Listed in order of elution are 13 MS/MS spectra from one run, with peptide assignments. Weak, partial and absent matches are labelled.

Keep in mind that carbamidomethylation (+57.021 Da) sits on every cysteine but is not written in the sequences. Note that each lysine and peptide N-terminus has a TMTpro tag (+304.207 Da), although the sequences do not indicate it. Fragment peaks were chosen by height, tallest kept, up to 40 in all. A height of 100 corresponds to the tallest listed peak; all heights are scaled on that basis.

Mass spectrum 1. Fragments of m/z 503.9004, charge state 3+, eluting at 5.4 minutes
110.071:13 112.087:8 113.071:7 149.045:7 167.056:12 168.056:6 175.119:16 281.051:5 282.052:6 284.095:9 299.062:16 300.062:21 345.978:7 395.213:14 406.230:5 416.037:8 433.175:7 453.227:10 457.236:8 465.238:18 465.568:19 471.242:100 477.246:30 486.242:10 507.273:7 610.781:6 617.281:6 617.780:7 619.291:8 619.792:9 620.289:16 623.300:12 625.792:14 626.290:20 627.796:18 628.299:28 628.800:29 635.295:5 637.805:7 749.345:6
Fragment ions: 175.119 y1 +R, 486.242 y4 +SHS, 623.300 y5 +H, 507.273 b2 +SD, 749.345 y7-H3PO4, 453.227 y8-H3PO4++, 395.213 b5-H3PO4++, 471.242 parent-H3PO4+++, 110.071 Imm-H, 112.087 Imm-R-NH3
Sequence: SDRGS[Phospho]HSHSR
ID confidence: 99%
Elemental formula: C50[13C]7H94N21[15N]2O23P
Matched intensity: 35%
Taxon: Homo sapiens
Measured neutral mass: 1508.679 Da
Order taken from the database: S1-D2, R3-S5, S7-S9

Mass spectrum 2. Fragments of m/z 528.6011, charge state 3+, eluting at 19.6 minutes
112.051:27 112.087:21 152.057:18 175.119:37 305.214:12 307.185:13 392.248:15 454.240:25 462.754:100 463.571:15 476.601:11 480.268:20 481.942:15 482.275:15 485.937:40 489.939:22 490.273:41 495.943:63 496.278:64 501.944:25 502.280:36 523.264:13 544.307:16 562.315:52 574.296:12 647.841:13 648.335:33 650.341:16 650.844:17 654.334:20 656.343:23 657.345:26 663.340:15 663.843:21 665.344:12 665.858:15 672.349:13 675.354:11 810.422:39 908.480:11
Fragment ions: 175.119 y1 +R, 574.296 y5, 462.754 y8++ +PPR, 392.248 b1 +S, 810.422 y7-NH3, 454.240 y8-NH3++, 562.315 b3-H3PO4, 656.343 b10-H3PO4++, 495.943 parent-H3PO4+++, 112.087 Imm-R-NH3, 305.214 tag ion, 496.278 parent-H3PO4+++ M+1
Sequence: SST[Phospho]PPRQSPSR
ID confidence: 65%
Also possible: SS[Phospho]TPPRQSPSR (confidence 20%)
Taxon: Homo sapiens
Measured neutral mass: 1582.781 Da

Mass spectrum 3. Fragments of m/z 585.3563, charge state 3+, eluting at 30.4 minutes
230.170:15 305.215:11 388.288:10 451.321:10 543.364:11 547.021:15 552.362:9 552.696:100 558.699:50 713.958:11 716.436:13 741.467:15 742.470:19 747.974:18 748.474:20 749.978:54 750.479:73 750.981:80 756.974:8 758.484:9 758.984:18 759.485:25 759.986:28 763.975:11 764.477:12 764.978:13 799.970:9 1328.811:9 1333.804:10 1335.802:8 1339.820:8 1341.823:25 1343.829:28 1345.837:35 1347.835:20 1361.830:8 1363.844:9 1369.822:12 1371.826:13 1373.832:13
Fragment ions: 451.321 y1 +K, 716.436 b4-H3PO4, 552.696 parent-H3PO4+++, 305.215 tag ion
Sequence: S[Phospho]RVSGKK
ID confidence: 65%
Also possible: SRVS[Phospho]GKK (confidence 25%)
Taxon: Homo sapiens
Measured neutral mass: 1753.047 Da

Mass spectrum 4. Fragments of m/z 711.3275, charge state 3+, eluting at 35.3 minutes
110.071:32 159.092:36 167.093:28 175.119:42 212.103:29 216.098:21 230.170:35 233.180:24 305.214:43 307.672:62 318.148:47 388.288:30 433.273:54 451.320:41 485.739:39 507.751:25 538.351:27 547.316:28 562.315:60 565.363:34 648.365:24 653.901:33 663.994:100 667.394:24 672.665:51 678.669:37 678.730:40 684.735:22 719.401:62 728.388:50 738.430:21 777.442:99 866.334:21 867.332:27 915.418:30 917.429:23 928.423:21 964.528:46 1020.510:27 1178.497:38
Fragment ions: 175.119 y1 +R, 307.672 y5++, 433.273 b1 +Q, 547.316 b2 +N, 648.365 b3 +T, 719.401 b4 +A, 1020.510 b6 +WD, 507.751 y9-H3PO4++, 678.669 parent-H3PO4+++, 159.092 Imm-W, 305.214 tag ion
Sequence: QNTAWDTETS[Phospho]PRGER
ID confidence: 90%
Also possible: QNTAWDT[Phospho]ETSPRGER (confidence 5%); QNTAWDTET[Phospho]SPRGER (confidence 5%)
Elemental formula: C79[13C]7H136N25[15N]2O34P
Matched intensity: 29%
Taxon: Homo sapiens
Measured neutral mass: 2130.961 Da
Order taken from the database: W5-D6, T7-S10, P11-E14

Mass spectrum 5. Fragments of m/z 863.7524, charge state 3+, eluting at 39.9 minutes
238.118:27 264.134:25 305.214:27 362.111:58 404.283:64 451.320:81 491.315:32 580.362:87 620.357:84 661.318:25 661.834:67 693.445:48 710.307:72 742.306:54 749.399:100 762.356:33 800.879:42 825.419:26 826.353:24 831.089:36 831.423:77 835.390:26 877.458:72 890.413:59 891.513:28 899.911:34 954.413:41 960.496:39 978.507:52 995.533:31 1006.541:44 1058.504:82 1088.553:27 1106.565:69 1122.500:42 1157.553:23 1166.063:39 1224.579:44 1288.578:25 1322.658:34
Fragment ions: 451.320 y1 +K, 580.362 y2 +E, 693.445 y3 +L, 710.307 y15+++, 1322.658 b9, 661.834 b9++, 800.879 b11++ +YD, 891.513 y5-H3PO4, 1006.541 y6-H3PO4, 835.390 b12-H3PO4++, 899.911 b13-H3PO4++, 831.089 parent-H3PO4+++, 305.214 tag ion, 831.423 parent-H3PO4+++ M+1
Sequence: RQTQSESSNYDS[Phospho]ELEK
ID confidence: 90%
Elemental formula: C92[13C]14H172N25[15N]4O43P
Matched intensity: 37%
Taxon: Homo sapiens
Measured neutral mass: 2588.235 Da
Order taken from the database: Q2-N9, Y10-D11, S12-E13

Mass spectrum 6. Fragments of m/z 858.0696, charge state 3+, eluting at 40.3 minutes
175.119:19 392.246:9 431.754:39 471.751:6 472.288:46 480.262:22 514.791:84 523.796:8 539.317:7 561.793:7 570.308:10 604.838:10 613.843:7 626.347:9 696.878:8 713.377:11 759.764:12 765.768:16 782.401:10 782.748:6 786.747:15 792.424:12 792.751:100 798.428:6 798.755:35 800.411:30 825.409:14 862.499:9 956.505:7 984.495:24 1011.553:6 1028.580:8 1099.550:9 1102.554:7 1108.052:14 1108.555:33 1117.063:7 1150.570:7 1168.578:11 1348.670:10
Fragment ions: 175.119 y1 +R, 472.288 y4 +PSI, 862.499 y7 +PHR, 431.754 y7++, 392.246 b1 +S, 539.317 b2 +F, 626.347 b3 +S, 713.377 b4 +S, 800.411 b5 +S, 984.495 b7 +PS, 1028.580 y9-H3PO4, 514.791 y9-H3PO4++, 613.843 y11-H3PO4++, 782.401 b5-H2O, 1150.570 b9-H3PO4, 1348.670 b11-H3PO4, 956.505 a7, 825.409 parent-H3PO4+++
Sequence: SFSSSPSPS[Phospho]PTPS[Phospho]PHRPSIR
ID confidence: 80%
Also possible: SFSSSPSPSPT[Phospho]PS[Phospho]PHRPSIR (confidence 15%)
Taxon: Homo sapiens
Measured neutral mass: 2571.187 Da

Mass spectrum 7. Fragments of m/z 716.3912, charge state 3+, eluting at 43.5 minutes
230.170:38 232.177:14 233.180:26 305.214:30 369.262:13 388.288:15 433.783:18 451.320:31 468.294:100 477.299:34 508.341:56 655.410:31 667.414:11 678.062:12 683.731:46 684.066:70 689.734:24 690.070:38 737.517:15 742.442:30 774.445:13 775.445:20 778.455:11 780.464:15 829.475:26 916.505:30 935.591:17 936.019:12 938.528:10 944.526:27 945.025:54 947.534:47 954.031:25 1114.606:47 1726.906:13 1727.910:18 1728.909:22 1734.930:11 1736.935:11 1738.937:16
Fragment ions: 451.320 y1 +K, 508.341 y2 +G, 655.410 y3 +F, 742.442 y4 +S, 829.475 y5 +S, 916.505 y6 +S, 1114.606 y8 +PT, 737.517 b1 +K, 369.262 b1++, 433.783 b2++ +E, 468.294 b3-H3PO4++, 683.731 parent-H3PO4+++, 305.214 tag ion, 684.066 parent-H3PO4+++ M+1
Sequence: KES[Phospho]PTSSSFGK
ID confidence: 99%
Elemental formula: C73[13C]21H155N16[15N]6O31P
Matched intensity: 50%
Taxon: Homo sapiens
Measured neutral mass: 2146.152 Da
Order taken from the database: P4-T5

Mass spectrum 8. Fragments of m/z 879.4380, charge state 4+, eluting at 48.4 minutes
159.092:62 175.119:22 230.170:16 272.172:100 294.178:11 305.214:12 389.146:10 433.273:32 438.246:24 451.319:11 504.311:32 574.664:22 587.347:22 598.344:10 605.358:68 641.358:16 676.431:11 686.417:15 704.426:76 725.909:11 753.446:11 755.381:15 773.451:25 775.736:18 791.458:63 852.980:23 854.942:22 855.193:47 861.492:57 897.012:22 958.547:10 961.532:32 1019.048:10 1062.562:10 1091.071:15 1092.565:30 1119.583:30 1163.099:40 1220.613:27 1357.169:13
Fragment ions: 175.119 y1 +R, 272.172 y2 +P, 433.273 b1 +Q, 504.311 b2 +A, 605.358 b3 +T, 704.426 b4 +V, 791.458 b5 +S, 1092.565 b7 +WD, 438.246 y4-H3PO4, 755.381 y7-H3PO4, 861.492 y13-H3PO4++, 897.012 y14-H3PO4++, 961.532 y15-H3PO4++, 1019.048 y16-H3PO4++, 1062.562 y17-H3PO4++, 1091.071 y18-H3PO4++, 1119.583 y19-H3PO4++, 1163.099 y20-H3PO4++, 1220.613 y21-H3PO4++, 1357.169 y23-H3PO4++, 587.347 b3-H2O, 686.417 b4-H2O, 773.451 b5-H2O, 676.431 a4, 854.942 parent-H3PO4++++, 389.146 internal-SWD, 159.092 Imm-W, 305.214 tag ion, 855.193 parent-H3PO4++++ M+1
Sequence: QATVSWDSGGSDEAPPKPSRPGYPS[Phospho]PR
ID confidence: 99%
Elemental formula: C138[13C]14H235N38[15N]4O51P
Matched intensity: 86%
Taxon: Homo sapiens
Measured neutral mass: 3513.723 Da
Order taken from the database: W6-D7, S8-S25

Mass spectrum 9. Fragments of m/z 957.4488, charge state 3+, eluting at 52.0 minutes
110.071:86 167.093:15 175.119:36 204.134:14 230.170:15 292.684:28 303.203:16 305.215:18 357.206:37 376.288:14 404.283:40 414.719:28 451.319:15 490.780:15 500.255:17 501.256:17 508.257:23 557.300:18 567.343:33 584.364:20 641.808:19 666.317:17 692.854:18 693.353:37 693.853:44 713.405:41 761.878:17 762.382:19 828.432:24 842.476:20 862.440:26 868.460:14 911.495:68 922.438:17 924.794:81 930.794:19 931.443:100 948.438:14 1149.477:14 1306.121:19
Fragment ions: 175.119 y1 +R, 584.364 y5, 292.684 y5++, 713.405 y6 +E, 357.206 y6++, 828.432 y7 +D, 414.719 y7++, 641.808 y13++, 931.443 y20++, 404.283 b1 +V, 567.343 b2 +Y, 842.476 b4 +FQ, 922.438 y20-H2O++, 911.495 b5-H3PO4, 376.288 a1, 924.794 parent-H3PO4+++, 305.215 tag ion
Sequence: VYFQS[Phospho]PPGAAGEGPGGADDEGPVRR
ID confidence: 90%
Elemental formula: C115[13C]7H186N33[15N]2O43P
Matched intensity: 55%
Taxon: Homo sapiens
Measured neutral mass: 2869.325 Da
Order taken from the database: F3-Q4, P6-E12, G13-D18, G21-R24

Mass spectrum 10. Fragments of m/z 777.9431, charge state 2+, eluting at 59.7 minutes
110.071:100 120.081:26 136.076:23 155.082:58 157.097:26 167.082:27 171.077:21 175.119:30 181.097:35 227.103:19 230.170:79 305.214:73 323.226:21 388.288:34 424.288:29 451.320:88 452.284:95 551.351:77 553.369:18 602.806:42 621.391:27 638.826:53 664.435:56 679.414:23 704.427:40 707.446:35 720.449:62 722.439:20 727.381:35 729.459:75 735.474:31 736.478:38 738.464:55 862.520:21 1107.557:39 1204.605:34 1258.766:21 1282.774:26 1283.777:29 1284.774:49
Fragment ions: 451.320 y1 +K, 452.284 b1 +F, 551.351 b2 +V, 664.435 b3 +I, 735.474 b4 +A, 621.391 y3-H3PO4, 722.439 y4-H3PO4, 424.288 a1, 120.081 Imm-F, 305.214 tag ion
Sequence: FVIATST[Phospho]K
ID confidence: 45%
Also possible: FVIATS[Phospho]TK (confidence 40%); FVIAT[Phospho]STK (confidence 15%)
Taxon: Homo sapiens
Measured neutral mass: 1553.872 Da

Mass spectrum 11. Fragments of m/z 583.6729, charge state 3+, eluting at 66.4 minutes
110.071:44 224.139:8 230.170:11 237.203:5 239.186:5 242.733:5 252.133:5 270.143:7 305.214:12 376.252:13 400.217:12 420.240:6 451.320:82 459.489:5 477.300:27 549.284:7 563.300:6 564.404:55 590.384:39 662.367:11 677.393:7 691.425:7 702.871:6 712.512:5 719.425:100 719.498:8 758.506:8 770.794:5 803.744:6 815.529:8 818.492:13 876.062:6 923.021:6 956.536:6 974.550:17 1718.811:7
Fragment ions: 451.320 y1 +K, 564.404 y2 +I, 376.252 b1 +A, 477.300 b2 +T, 590.384 b3 +L, 719.425 b4 +E, 818.492 b5 +V, 974.550 b7-H3PO4, 305.214 tag ion
Sequence: ATLEVS[Phospho]SIIK
ID confidence: 50%
Also possible: ATLEVSS[Phospho]IIK (confidence 45%)
Taxon: Homo sapiens
Measured neutral mass: 1747.997 Da

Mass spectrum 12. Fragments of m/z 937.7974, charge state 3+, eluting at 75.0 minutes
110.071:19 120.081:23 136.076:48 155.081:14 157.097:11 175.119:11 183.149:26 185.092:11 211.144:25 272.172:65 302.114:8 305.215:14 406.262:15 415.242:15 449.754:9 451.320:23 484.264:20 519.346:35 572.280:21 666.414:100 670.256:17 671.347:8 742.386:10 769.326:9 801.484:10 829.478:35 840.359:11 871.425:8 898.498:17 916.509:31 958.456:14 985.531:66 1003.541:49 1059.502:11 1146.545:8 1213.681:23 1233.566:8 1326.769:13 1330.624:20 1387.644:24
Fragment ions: 175.119 y1 +R, 272.172 y2 +P, 670.256 y6, 769.326 y7 +V, 840.359 y8 +A, 406.262 b1 +T, 519.346 b2 +L, 666.414 b3 +F, 829.478 b4 +Y, 916.509 b5 +S, 1003.541 b6 +S, 1213.681 b8 +PL, 1326.769 b9 +L, 572.280 y6-H3PO4, 671.347 y7-H3PO4, 742.386 y8-H3PO4, 871.425 y9-H3PO4, 958.456 y10-H3PO4, 1059.502 y11-H3PO4, 1146.545 y12-H3PO4, 1233.566 y13-H3PO4, 1330.624 y14-H3PO4, 1387.644 y15-H3PO4, 898.498 b5-H2O, 985.531 b6-H2O, 801.484 a4, 155.081 internal-GP, 157.097 internal-VG, 183.149 internal-PL-CO, 185.092 internal-SP, 211.144 internal-PL, 120.081 Imm-F, 136.076 Imm-Y, 305.215 tag ion
Sequence: TLFYSSPLLGPSSTSEAVGSSS[Phospho]PR
ID confidence: 80%
Also possible: TLFYSSPLLGPSSTSEAVGSS[Phospho]SPR (confidence 10%); TLFYSSPLLGPSSTSEAVGS[Phospho]SSPR (confidence 5%)
Taxon: Homo sapiens
Measured neutral mass: 2810.370 Da

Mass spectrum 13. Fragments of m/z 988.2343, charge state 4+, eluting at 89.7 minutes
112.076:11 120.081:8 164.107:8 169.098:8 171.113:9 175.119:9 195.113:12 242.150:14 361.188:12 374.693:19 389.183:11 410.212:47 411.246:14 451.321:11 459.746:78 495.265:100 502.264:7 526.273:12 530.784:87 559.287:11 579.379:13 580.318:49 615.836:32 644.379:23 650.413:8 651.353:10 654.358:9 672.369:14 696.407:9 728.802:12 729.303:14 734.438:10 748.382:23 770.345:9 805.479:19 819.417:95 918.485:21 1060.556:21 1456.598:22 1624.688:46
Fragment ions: 175.119 y1 +R, 411.246 y3 +VH, 526.273 y4 +D, 770.345 y6 +ED, 748.382 b5, 819.417 b6 +A, 918.485 b7 +V, 1060.556 b9 +AA, 1456.598 y12-H3PO4, 728.802 y12-H3PO4++, 1624.688 y14-H3PO4, 242.150 internal-AVA, 389.183 internal-PSGF, 502.264 internal-PSGFL, 559.287 internal-PSGFLG, 120.081 Imm-F, 729.303 y12-H3PO4++ M+1
Sequence: EAGEGAVAAVAAALAPSGFLGLPAPFS[Phospho]EEDEDDVHR
ID confidence: 90%
Elemental formula: C164[13C]7H263N42[15N]2O61P
Matched intensity: 37%
Taxon: Homo sapiens
Measured neutral mass: 3948.908 Da
Order taken from the database: E1-G5, V10-D30, E31-D32, V34-H35

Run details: The sample was prepared from Homo sapiens. Conditions of this sample: strain: HEC-50B; material: cells; time: 12 days culture; extract: phosphopeptides (Fe-NTA enrichment); mixed conditions: wild type and MAPK14 knockout, 2D monolayer and 3D spheroid; fraction: 1. Proteins were digested with trypsin. Spectra were recorded on Orbitrap Exploris 480 using HCD fragmentation.